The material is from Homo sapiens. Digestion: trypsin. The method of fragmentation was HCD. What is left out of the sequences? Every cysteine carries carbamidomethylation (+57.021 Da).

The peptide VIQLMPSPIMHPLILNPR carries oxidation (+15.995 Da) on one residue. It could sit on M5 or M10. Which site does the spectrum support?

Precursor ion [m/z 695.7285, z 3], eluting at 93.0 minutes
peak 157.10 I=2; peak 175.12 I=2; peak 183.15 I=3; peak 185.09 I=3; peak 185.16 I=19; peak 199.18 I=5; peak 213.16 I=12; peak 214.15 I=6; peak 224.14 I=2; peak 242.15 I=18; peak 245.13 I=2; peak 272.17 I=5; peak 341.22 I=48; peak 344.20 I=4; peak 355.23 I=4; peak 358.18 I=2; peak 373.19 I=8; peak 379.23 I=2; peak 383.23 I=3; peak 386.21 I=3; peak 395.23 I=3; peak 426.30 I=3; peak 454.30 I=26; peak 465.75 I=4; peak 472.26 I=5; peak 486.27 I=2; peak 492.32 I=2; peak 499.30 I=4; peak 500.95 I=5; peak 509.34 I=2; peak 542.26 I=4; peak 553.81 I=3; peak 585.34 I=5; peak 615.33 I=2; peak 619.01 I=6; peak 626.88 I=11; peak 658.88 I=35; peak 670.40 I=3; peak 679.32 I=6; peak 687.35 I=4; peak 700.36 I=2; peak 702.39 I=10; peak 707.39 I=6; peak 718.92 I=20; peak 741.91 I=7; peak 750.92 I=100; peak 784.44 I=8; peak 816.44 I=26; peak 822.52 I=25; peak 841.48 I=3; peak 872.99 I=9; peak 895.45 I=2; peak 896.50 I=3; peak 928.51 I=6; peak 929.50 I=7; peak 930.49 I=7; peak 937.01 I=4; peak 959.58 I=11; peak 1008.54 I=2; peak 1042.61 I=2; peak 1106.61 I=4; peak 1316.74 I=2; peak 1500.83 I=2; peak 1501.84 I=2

Evidence: y11(2+) at 658.88, y12(2+) at 702.39 and y13(2+) at 750.92. Fits M10. Does not fit M5. It is on M10, making the peptide VIQLMPSPIM(ox)HPLILNPR.

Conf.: confident
Explained peaks: 157.10 int PS-CO; 175.12 y1; 185.09 int PS; 185.16 a2; 213.16 b2; 214.15 int IQ-CO; 242.15 int IQ; 245.13 int LM; 272.17 y2; 341.22 b3; 355.23 int IQL; 358.18 int PIM(ox); 373.19 int QLM; 386.21 y3; 395.23 int PSPI; 426.30 a4; 454.30 b4; 486.27 int IQLM; 499.30 y4; 542.26 int PSPIM(ox); 553.81 y9(2+); 585.34 b5; 626.88 y11-CH4SO(2+); 658.88 y11(2+); 670.40 y12-CH4SO(2+); 679.32 int PSPIM(ox)H; 702.39 y12(2+); 718.92 y13-CH4SO(2+); 741.91 y13-H2O(2+); 750.92 y13(2+); 784.44 y14-CH4SO(2+); 816.44 y14(2+); 822.52 y7; 841.48 b15-H2O(2+); 872.99 y15(2+); 928.51 y16-NH3(2+); 937.01 y16(2+); 959.58 y8; 1042.61 y9-CH4SO; 1106.61 y9; 1316.74 y11; 1500.83 y13; 1501.84 y13 iso1